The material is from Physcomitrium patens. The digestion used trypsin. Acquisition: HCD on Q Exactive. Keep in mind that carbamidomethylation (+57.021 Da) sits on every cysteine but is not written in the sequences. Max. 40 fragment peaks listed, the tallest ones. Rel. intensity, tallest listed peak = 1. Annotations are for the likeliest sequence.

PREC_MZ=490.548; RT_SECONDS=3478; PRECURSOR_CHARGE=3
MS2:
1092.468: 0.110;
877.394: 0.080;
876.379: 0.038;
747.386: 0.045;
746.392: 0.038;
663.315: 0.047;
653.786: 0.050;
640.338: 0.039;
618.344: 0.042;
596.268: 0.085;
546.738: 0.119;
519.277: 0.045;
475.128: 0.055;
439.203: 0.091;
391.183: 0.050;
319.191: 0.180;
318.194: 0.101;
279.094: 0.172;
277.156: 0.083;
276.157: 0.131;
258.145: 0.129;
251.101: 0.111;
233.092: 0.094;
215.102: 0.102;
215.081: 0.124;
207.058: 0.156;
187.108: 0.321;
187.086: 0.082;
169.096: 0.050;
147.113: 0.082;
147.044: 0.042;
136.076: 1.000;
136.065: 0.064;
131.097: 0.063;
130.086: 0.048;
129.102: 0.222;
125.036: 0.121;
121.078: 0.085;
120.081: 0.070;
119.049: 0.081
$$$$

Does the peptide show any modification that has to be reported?
Modifications to report: none.

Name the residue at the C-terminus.
Lysine (K).

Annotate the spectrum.
  129.102 y_1-H2O
  130.086 y_1-NH3
  136.076 immonium Y
  147.113 y_1
  187.086 y_3-H2O++
  187.108 int. DV-CO
  215.102 int. DV
  251.101 a_2
  258.145 y_2-H2O
  276.157 y_2
  279.094 b_2
  391.183 y_3
  475.128 int. DDDE
  519.277 y_4
  546.738 y_9++
  596.268 y_10++
  618.344 y_5
  653.786 y_11++
  747.386 y_6
  1092.468 y_9

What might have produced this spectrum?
{"YDVDDDEVKDEK": "99%"}

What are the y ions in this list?
y1, y2, y3, y4, y5, y6, y9, y10 and y11.

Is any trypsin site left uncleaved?
1 altogether: after K9.

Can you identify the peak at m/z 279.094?
The peak at m/z 279.094 is b_2: the first 2 residues (YD), charge 1+.